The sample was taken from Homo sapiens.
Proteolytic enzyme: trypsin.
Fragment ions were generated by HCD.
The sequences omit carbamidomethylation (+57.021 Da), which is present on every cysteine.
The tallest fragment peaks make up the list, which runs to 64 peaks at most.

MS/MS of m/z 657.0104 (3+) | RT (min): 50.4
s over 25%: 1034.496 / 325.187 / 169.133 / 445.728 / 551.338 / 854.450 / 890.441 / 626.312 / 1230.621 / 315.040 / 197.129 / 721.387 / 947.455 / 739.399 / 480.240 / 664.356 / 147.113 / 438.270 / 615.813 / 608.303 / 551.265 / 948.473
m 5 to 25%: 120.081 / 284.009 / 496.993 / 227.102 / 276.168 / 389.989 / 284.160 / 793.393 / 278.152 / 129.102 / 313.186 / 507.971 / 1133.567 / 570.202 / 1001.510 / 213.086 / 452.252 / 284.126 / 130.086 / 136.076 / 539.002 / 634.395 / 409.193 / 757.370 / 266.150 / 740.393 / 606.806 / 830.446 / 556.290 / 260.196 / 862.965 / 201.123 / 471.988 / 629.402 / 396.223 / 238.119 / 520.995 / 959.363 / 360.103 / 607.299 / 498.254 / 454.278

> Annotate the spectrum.
| m/z | ion |
|---|---|
| 147.113 | y1 |
| 278.152 | y2 |
| 409.193 | y3 |
| 551.265 | y5 |
| 664.356 | y6 |
| 793.393 | y7 |
| 890.441 | y8 |
| 445.728 | y8 2+ |
| 947.455 | y9 |
| 1034.496 | y10 |
| 1133.567 | y11 |
| 1230.621 | y12 |
| 615.813 | y12 2+ |
| 498.254 | b5 |
| 626.312 | b6 |
| 739.399 | b7 |
| 129.102 | y1-H2O |
| 130.086 | y1-NH3 |
| 606.806 | y12-H2O 2+ |
| 607.299 | y12-NH3 2+ |
| 213.086 | b2-H2O |
| 284.126 | b3-H2O |
| 608.303 | b6-H2O |
| 721.387 | b7-H2O |
| 169.133 | PV-CO internal |
| 197.129 | PV internal |
| 227.102 | PE internal |
| 266.150 | PVS-H2O internal |
| 284.160 | PVS internal |
| 325.187 | PVQ internal |
| 396.223 | APVQ internal |
| 438.270 | PVQL internal |
| 634.395 | PVQLPV internal |

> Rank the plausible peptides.
ETAPVQLPVSGPELAAMMK
Confidence: secure, 99%
Competing matches: none found

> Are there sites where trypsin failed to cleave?
There are none.

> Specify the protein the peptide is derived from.
Putative HERC2-like protein 3 (HERC2P3, Q9BVR0), residues 578 to 596 (shared; other genes: 1).

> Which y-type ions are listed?
y1, y2, y3, y5, y6, y7, y8, y9, y10, y11 and y12.